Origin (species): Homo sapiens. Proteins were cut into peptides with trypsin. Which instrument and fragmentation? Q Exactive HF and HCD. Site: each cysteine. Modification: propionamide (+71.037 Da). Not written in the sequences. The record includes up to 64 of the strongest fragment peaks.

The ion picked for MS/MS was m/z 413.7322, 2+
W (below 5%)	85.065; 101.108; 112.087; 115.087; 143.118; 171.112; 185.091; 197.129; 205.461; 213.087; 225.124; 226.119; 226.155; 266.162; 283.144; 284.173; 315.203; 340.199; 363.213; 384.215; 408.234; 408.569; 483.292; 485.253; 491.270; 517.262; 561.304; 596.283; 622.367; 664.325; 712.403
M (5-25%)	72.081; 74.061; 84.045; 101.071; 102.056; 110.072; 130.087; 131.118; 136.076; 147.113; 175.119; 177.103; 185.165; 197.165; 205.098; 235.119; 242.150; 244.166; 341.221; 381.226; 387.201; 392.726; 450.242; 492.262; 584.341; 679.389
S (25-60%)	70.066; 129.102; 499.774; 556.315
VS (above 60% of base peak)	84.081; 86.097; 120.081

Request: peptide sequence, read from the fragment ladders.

The neutral mass of the precursor (m/z 413.7322, 2+) is 825.450 Da.

y series from the C-terminal end, starting value H2O + H+ (19.018):
y1 147.113: +128.095 = K
y2 284.173: +137.060 = H
y3 381.226: +97.053 = P
y5 622.367: +241.141 = possibly L/I + Q (order not shown)
y6 679.389: +57.022 = G
From the final y ion to the full peptide (MH+): 147.07 = F

Combined: FG<241.141>PHK. These steps give only the mass of each gap.

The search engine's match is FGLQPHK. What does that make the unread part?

241.141 Da is LQ, whose residues add up to 241.143.
Total: 825.450 Da calculated, 825.450 Da from the precursor.

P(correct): 99%
Assigned peaks:
ion	m/z
P immonium	70.066
Q-17 immonium	84.045
K-17 immonium	84.081
L/I immonium	86.097
Q immonium	101.071
K immonium	101.108
H immonium	110.072
F immonium	120.081
y1-18	129.102
y1-17	130.087
y1	147.113
a2	177.103
b2	205.098
y2-18	266.162
y2	284.173
y6^2	340.199
y3-18	363.213
y3	381.226
y4-17	492.262
y5	622.367
y6	679.389